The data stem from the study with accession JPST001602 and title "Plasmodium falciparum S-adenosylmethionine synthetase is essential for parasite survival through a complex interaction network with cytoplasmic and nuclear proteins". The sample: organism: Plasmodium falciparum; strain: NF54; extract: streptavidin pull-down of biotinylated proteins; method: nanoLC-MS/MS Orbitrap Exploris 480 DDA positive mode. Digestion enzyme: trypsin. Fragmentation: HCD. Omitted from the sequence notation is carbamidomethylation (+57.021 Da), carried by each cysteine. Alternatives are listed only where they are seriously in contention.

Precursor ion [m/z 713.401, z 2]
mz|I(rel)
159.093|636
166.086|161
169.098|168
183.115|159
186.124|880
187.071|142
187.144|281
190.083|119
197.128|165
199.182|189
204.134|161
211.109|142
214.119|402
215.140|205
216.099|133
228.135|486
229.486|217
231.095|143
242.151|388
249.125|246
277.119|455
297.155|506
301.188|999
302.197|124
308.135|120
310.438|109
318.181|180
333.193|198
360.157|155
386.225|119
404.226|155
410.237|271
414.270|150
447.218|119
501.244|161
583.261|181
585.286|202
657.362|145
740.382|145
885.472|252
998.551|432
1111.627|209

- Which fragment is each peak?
  186.124  a_2
187.071  int(DA)
187.144  int(TI-CO)
197.128  int(TI-H2O)
204.134  y_2
214.119  b_2
215.140  int(TI)
297.155  b_3-H2O
301.188  y_3
410.237  b_4-H2O
414.270  y_4
657.362  y_7
885.472  y_9
998.551  y_10
1111.627  y_11

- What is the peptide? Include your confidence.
  NVTIIDIGDALPGK [secure, 99%]

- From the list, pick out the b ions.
  b2.

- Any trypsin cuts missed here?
  The peptide contains none.

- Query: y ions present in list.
  y2, y3, y4, y7, y9, y10 and y11.